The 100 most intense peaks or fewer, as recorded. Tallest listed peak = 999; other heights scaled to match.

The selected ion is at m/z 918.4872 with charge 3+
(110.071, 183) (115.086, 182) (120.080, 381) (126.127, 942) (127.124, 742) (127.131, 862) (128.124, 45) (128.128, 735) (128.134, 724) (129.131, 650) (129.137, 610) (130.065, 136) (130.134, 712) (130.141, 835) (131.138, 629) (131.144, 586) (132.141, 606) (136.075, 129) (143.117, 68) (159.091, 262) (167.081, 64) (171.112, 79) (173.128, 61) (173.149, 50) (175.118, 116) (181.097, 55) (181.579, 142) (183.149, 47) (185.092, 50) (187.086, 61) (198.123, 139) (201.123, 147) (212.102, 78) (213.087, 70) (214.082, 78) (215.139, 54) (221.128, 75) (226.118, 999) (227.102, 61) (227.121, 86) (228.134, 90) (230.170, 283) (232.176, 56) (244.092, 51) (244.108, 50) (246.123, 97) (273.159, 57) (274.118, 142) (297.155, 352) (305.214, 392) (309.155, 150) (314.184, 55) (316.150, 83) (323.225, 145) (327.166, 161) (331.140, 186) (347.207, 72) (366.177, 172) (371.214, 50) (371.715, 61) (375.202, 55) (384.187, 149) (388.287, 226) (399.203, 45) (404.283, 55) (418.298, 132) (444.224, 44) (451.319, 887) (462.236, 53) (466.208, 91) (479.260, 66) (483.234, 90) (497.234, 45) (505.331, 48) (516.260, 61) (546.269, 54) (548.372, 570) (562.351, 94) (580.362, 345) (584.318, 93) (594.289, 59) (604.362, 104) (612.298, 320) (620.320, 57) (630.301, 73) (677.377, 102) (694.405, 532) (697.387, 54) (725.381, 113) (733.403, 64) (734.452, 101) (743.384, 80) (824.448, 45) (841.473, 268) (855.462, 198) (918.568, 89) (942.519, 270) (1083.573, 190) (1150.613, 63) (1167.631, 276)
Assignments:
m/z 451.319: y1 +K(tmtpro)
m/z 580.362: y2 +E
m/z 694.405: y3 +N
m/z 841.473: y4 +F
m/z 942.519: y5 +T
m/z 1167.631: y7 +PQ
m/z 584.318: y7++
m/z 274.118: b2 +SW
m/z 331.140: b3 +G
m/z 444.224: b4 +L
m/z 562.351: y2-H2O
m/z 677.377: y3-NH3
m/z 824.448: y4-NH3
m/z 1150.613: y7-NH3
m/z 483.234: b5-H2O
m/z 630.301: b6-H2O
m/z 743.384: b7-H2O
m/z 246.123: a2
m/z 228.134: internal-GLG
m/z 297.155: internal-PQA
m/z 309.155: internal-TPQ-H2O
m/z 316.150: internal-SID
m/z 327.166: internal-TPQ
m/z 375.202: internal-GLGF
m/z 384.187: internal-PQAS
m/z 612.298: internal-PQASID
m/z 120.080: imm. F
m/z 159.091: imm. W
m/z 305.214: cleaved tag
m/z 126.127: tag reporter
m/z 127.124: tag reporter
m/z 127.131: tag reporter
m/z 128.124: tag reporter
m/z 128.128: tag reporter
m/z 128.134: tag reporter
m/z 129.131: tag reporter
m/z 129.137: tag reporter
m/z 130.134: tag reporter
m/z 130.141: tag reporter
m/z 131.138: tag reporter
m/z 131.144: tag reporter
m/z 132.141: tag reporter
Interpretation: SWGLGFLPQASIDLTPQTFNEK(tmtpro), 90%
Elemental formula: C121[13C]7H194N28[15N]2O37 | Explained intensity: 69% | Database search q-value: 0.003 | Protein: DnaJ homolog subfamily C member 10 (Dnajc10, Q9DC23) | Position in protein: 662-683 | Organism: Mus musculus | Order not shown by the fragments: S1-W2, G5-T15, P16-Q17

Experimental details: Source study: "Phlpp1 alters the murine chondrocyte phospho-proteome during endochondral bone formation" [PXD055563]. The material is from Mus musculus. The sample: material: chondrocytes; extract: total protein (unenriched); fraction: 10. For digestion, trypsin was used. The peptides were measured on Orbitrap Fusion Lumos.